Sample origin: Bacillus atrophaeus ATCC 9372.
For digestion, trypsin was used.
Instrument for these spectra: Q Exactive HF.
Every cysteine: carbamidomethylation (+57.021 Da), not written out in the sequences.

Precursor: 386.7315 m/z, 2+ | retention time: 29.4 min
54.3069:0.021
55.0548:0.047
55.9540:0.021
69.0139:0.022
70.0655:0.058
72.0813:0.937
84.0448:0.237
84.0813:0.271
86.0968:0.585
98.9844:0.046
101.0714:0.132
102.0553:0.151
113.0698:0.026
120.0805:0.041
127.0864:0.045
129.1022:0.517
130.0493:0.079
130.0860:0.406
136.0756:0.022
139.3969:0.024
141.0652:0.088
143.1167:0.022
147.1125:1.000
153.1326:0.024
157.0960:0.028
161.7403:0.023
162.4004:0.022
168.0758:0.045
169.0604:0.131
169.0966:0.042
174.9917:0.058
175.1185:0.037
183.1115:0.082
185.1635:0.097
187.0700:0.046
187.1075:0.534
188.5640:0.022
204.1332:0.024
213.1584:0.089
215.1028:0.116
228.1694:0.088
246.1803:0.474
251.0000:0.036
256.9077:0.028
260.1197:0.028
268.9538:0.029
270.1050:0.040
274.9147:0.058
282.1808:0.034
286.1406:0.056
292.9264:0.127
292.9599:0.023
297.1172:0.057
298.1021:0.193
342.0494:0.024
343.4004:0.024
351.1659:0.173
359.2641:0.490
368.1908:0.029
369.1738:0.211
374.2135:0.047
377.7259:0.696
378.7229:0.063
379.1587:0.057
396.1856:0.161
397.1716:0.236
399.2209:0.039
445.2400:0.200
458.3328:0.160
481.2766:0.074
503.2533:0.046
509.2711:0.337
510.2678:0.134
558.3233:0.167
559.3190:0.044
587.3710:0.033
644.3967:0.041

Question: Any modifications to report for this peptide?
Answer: Nope.

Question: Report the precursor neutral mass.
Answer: The expression (m/z − 1.00728) × 2 evaluates to 771.448 Da.

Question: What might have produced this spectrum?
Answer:
* QGEVLVK (0.99)

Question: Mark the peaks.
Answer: 72.0813 = immonium V, 84.0448 = immonium E-18, 84.0813 = immonium K-17, 86.0968 = immonium L/I, 101.0714 = a(1), 102.0553 = immonium E, 129.1022 = y(1)-18, 130.0860 = y(1)-17, 147.1125 = y(1), 168.0758 = b(2)-18, 169.0604 = b(2)-17, 185.1635 = internal VL-28, 187.0700 = internal GE, 213.1584 = internal VL, 228.1694 = y(2)-18, 246.1803 = y(2), 286.1406 = internal GEV, 297.1172 = b(3)-18, 298.1021 = b(3)-17, 359.2641 = y(3), 377.7259 = precursor-18^2, 396.1856 = b(4)-18, 397.1716 = b(4)-17, 399.2209 = internal GEVL, 458.3328 = y(4), 509.2711 = b(5)-18, 587.3710 = y(5), 644.3967 = y(6)

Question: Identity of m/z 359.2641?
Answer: The ion observed at m/z 359.2641 is y(3). It represents the last 3 residues (LVK), charge 1+.

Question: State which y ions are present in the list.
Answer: y1, y2, y3, y4, y5 and y6.

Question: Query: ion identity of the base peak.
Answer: The peak at m/z 147.1125 belongs to y(1), i.e. the last residue (K), charge 1+.